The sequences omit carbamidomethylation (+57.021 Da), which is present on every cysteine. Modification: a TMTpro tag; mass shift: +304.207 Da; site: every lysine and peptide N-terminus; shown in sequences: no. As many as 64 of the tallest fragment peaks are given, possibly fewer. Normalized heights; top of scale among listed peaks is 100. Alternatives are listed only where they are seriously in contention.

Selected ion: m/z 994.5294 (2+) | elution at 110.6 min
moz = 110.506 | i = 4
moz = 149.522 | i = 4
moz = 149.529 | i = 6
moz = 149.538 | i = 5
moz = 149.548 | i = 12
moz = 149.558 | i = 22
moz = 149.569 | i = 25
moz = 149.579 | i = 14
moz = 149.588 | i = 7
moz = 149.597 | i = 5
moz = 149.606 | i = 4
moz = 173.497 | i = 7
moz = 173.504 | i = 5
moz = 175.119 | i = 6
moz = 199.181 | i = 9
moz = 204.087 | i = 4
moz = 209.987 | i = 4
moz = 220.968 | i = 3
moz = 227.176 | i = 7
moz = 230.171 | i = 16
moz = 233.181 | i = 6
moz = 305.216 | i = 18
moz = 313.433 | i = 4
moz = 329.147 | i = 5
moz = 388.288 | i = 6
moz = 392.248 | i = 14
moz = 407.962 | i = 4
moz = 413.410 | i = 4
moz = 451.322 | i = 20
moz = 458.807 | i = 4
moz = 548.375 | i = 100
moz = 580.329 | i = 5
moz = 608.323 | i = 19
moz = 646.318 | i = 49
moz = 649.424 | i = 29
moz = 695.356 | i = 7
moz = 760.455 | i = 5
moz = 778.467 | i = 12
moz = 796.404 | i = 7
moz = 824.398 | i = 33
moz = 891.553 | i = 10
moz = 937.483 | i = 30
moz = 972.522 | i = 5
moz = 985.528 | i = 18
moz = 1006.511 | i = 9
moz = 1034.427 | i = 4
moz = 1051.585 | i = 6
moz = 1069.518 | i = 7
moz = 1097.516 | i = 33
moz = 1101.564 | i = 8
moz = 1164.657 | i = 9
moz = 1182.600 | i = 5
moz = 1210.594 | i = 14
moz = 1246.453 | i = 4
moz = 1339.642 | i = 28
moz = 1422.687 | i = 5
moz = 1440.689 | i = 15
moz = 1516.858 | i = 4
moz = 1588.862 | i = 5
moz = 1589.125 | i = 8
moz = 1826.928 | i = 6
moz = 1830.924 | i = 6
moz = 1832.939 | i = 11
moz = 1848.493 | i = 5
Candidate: SSESELCIETPK (0.99)
Modifications: only the fixed ones
Elemental formula: C72[13C]14H144N16[15N]4O30S
Matched intensity: 58%
Bonds covered: 10 of 11
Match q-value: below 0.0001
Source protein: E3 ubiquitin-protein ligase HUWE1 (Huwe1, Q7TMY8)
Protein positions: 3233-3244
Taxon: Mus musculus
Residues the ladder does not order: S2-E3
Explained peaks: y2 (548.375) | b7 (1097.516) | b5 (824.398) | b6 (937.483) | y3 (649.424) | b9 (1339.642) | y1 (451.322) | b3 (608.323) | intact tag (305.216) | prec-H2O(2+) (985.528) | b10 (1440.689) | b8 (1210.594) | b1 (392.248) | y4 (778.467) | y5 (891.553) | y7 (1164.657) | a7 (1069.518) | a5 (796.404) | b4 (695.356) | y6 (1051.585) | a3 (580.329) | a8 (1182.600) | b10-H2O (1422.687) | y4-H2O (760.455)

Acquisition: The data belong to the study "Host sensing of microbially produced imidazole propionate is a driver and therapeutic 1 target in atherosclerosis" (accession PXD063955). Organism: Mus musculus. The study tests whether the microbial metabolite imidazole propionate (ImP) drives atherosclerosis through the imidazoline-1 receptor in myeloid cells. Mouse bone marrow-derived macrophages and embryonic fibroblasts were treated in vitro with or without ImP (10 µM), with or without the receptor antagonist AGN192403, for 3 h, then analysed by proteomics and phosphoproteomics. The digest was prepared with trypsin. The instrument in this experiment was Orbitrap Fusion; ions were fragmented by HCD.